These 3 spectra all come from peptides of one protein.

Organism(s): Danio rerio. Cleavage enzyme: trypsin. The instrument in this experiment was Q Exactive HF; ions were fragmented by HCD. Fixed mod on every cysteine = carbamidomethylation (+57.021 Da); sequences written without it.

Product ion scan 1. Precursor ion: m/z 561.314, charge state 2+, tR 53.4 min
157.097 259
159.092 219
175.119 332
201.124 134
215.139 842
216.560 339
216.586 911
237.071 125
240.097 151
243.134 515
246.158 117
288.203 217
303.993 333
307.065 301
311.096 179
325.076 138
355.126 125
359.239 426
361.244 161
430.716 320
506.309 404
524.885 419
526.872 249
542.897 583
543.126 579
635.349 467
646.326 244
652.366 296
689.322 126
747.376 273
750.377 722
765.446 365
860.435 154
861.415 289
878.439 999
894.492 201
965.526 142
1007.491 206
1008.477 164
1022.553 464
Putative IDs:
  VGAELYQTLK, 99%
Fragment matches:
- b2, 157.10
- y3, 361.24
- y5, 652.37
- y6, 765.45
- y7, 894.49
- y8, 965.53
- y9, 1022.55

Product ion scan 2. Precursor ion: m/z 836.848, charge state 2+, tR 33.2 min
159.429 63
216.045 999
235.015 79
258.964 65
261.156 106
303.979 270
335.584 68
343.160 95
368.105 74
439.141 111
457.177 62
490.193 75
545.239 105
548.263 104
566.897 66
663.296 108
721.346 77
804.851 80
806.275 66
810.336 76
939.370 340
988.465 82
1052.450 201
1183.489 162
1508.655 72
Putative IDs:
  LDNM(ox)MIEM(ox)DGTENK, 98%
Fragment matches:
- y2, 261.16
- b3, 343.16
- b4, 490.19
- y5, 548.26
- y6, 663.30
- prec-CH4SO++, 804.85
- y7, 810.34
- y8, 939.37
- y9, 1052.45
- y10, 1183.49

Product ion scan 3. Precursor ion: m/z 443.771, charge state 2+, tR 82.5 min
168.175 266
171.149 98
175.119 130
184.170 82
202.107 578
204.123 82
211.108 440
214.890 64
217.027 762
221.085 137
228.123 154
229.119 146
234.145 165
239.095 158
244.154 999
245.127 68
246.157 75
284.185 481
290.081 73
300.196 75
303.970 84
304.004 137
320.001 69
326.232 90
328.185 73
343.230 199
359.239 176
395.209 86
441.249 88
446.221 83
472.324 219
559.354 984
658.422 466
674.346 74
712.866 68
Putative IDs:
  (ac)-SVVSIIAR, 99%
Fragment matches:
- y1, 175.12
- b2-H2O, 211.11
- b2, 229.12
- y2, 246.16
- a3, 300.20
- b3, 328.19
- y3, 359.24
- y4, 472.32
- y5, 559.35
- y6, 658.42

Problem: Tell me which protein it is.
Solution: phosphopyruvate hydratase (eno2, Q6GQM9).

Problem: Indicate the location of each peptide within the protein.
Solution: SVVSIIAR (2-9), LDNMMIEMDGTENK (90-103), VGAELYQTLK (184-193).

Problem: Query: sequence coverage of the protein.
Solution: The sequence coverage is 32 of 434 residues, equal to 7%.